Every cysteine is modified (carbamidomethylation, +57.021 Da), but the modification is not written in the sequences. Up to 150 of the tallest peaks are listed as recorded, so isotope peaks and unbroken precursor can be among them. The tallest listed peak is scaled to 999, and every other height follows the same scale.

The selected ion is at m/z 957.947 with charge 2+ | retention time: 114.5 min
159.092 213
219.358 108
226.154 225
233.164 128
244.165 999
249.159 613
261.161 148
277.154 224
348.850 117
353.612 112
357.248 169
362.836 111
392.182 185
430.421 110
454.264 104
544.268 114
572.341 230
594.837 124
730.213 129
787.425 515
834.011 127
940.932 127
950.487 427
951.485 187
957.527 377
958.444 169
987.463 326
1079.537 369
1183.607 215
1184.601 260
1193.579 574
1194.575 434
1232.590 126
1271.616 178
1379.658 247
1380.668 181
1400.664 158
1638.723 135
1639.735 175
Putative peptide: LYDGSWNEYSQTNLPK
Estimated probability: 99%
Runners-up: none close
Modifications: none | Molecular formula: C86H123N21O29 | Monoisotopic mass: 1913.8796 Da | Explained intensity: 66% | Cleavages seen: 10 of 15 | Protein's organism: Aquifex aeolicus | Order taken from the database: L1-Y2, G4-S5, S10-Q11, T12-N13, P15-K16
What each peak is: y2+ (244.165), y3+ (357.248), y5+ (572.341), y7+ (787.425), y8+ (950.487), y9+ (1079.537), y10+ (1193.579), y11+ (1379.658), y14+ (1638.723), b2+ (277.154), b3+ (392.182), y2-H2O+ (226.154), y4-NH3+ (454.264), a2+ (249.159), imm W (159.092), y8+ 13C (951.485), y10+ 13C (1194.575), y11+ 13C (1380.668), y14+ 13C (1639.735)

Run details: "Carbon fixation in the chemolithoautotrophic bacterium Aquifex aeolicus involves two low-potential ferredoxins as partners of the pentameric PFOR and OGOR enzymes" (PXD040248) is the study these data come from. Organism(s): Aquifex aeolicus. Sample conditions: strain: VF5; material: cells; medium: SME mineral medium with thiosulfate under H2/CO2; time: late exponential phase; extract: total protein extract (5% SDS), S-Trap digestion. Protease: trypsin. Peptides were fragmented with HCD and the spectra were recorded on Q Exactive.